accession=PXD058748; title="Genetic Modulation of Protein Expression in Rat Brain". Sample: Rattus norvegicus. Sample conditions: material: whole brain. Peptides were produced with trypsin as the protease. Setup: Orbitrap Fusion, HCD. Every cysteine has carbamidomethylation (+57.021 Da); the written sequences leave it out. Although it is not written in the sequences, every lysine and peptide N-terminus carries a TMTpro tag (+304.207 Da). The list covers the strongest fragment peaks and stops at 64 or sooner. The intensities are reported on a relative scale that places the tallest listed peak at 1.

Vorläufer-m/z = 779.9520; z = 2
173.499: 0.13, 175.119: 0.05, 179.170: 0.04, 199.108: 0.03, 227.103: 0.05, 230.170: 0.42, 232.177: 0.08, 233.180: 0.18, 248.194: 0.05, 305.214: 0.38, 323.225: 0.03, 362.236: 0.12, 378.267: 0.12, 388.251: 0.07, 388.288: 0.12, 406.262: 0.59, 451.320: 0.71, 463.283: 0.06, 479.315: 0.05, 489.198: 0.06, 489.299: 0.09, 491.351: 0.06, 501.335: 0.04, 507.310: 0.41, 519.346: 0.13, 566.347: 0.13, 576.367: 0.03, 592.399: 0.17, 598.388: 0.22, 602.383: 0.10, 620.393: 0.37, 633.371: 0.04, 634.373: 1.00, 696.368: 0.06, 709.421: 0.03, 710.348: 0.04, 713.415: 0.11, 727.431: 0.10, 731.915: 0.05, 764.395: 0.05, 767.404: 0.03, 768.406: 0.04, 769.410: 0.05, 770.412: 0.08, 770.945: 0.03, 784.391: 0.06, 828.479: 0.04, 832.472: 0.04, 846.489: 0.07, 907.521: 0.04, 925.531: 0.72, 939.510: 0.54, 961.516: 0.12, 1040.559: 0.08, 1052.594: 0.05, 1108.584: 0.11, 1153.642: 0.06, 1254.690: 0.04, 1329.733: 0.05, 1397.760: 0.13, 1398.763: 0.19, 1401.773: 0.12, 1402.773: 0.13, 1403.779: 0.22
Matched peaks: cleaved tag 305.214, a1 378.267, b1 406.262, y1 451.320, a2 479.315, PEFD internal 489.198, b2-18 489.299, b2 507.310, y2 566.347, a3 592.399, b3-18 602.383, b3 620.393, y3 713.415, precursor-18^2+ 770.945, b5-18 828.479, b5 846.489, y5 939.510, y6 1052.594, b7 1108.584, y7 1153.642
Assignment: TTLPEFDK 99%
Formula: C59[13C]14H117N11[15N]4O21; Theoretical neutral mass: 1557.8900 Da; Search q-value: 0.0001; Observed mass: 1557.889 Da